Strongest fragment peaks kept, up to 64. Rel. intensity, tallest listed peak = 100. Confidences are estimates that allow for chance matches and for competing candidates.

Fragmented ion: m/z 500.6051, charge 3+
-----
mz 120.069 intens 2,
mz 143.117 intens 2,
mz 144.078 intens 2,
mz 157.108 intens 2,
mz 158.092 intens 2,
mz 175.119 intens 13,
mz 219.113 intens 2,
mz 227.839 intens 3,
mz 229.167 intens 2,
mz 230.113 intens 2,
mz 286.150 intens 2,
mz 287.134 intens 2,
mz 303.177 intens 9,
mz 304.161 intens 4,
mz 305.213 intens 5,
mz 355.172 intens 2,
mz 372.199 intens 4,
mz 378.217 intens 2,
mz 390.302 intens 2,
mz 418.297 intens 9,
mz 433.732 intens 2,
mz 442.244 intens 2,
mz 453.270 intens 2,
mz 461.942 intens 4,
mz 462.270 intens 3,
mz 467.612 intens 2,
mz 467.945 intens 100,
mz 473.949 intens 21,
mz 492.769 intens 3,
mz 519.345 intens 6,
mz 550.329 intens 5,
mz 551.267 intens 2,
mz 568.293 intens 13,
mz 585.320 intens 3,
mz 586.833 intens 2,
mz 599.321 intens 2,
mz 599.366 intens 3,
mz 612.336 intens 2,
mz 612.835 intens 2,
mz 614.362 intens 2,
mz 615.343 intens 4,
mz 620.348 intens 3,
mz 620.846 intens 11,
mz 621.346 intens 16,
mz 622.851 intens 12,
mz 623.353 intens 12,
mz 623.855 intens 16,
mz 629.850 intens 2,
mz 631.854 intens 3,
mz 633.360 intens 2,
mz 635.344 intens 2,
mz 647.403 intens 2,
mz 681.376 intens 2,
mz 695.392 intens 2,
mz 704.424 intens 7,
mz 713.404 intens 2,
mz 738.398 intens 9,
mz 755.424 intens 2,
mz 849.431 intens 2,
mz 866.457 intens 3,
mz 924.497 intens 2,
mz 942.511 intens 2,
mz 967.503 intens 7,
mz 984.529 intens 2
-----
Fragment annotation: 175.12 -> y1, 303.18 -> y2, 418.30 -> b1, 519.35 -> b2, 647.40 -> b3, 704.42 -> b4, 599.32 -> b8++, 157.11 -> y1-H2O, 158.09 -> y1-NH3, 286.15 -> y2-NH3, 372.20 -> y3-H3PO4, 585.32 -> y5-H3PO4, 755.42 -> y7-H3PO4, 378.22 -> y7-H3PO4++, 442.24 -> y8-H3PO4++, 984.53 -> y9-H3PO4, 492.77 -> y9-H3PO4++, 550.33 -> b8-H3PO4++, 614.36 -> b9-H3PO4++, 390.30 -> a1, 467.95 -> parent-H3PO4+++, 230.11 -> internal TQ, 287.13 -> internal TQG, 305.21 -> intact tag
Match: (+304.21)-LTQGIGRS(+79.97)QR
Confidence: secure, 99%
Other possibilities: none close
Modifications: a TMTpro tag on the N-terminus and phosphorylation on S8 | Elemental formula: C53[13C]7H108N19[15N]2O21P | Mass error: -0.5 ppm | Matched intensity: 50% | Backbone bonds with an ion: 6 of 9 | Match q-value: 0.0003 | From protein: E3 ubiquitin-protein ligase HUWE1 (HUWE1, Q7Z6Z7) | Protein's organism: Homo sapiens | Measured neutral mass: 1498.793 Da | Residues the ladder does not order: I5-S8

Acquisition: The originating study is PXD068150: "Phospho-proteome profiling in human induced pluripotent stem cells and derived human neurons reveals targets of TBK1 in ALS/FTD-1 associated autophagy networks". The material is from Homo sapiens. Sample details: method: TMTpro 18-plex, Orbitrap HCD MS2. Protein cleavage by trypsin. Fragmentation method: HCD.